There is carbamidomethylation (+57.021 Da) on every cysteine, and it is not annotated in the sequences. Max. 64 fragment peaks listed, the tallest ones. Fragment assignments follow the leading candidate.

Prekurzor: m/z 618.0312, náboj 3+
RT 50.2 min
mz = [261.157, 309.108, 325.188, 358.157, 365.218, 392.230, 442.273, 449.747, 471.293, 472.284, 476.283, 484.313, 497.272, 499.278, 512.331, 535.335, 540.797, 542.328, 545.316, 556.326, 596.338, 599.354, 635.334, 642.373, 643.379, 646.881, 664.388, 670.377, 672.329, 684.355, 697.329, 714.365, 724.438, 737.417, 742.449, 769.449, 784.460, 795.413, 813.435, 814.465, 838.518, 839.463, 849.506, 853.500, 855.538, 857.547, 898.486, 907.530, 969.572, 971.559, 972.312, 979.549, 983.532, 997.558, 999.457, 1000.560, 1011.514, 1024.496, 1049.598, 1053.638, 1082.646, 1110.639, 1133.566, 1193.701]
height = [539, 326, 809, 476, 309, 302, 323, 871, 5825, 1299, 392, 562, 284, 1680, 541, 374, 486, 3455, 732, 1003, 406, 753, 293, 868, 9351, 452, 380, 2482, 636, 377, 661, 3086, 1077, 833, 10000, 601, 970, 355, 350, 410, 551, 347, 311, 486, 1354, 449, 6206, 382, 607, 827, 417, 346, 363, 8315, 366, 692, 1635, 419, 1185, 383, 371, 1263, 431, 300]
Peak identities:
742.449  y7
643.379  y6
997.558  b9
898.486  b8
471.293  y4
542.328  y5
670.377  b6
499.278  b9++
855.538  y8
1110.639  b10
724.438  y7-H2O
449.747  b8++
325.188  internal PIN
838.518  y8-NH3
261.157  y2
853.500  b16++
646.881  b12-H2O++
1082.646  a10
979.549  b9-H2O
442.273  b4
392.230  b7++
Assignment: ALKEDLIDVLVTAPINK
P(correct): 99%
Also possible: none found
PTMs: none; Error: +0.0 ppm; Matched intensity: 68%; Backbone bonds with an ion: 11 of 16; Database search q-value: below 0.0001; Order taken from the database: A1-E4, D5-L6, P14-I15

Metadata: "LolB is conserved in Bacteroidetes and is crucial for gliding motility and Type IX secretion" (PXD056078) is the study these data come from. The sample analysed here came from Flavobacterium johnsoniae. Membranes pelleted by ultracentrifugation, inner membrane solubilized with N-lauroylsarcosine; FASP trypsin digestion; nanoElute2 60 min gradient, C18 25 cm column; timsTOF Pro PASEF; PEAKS label-free quantification. Proteins were digested with trypsin. The experiment used timsTOF Pro as its mass spectrometer.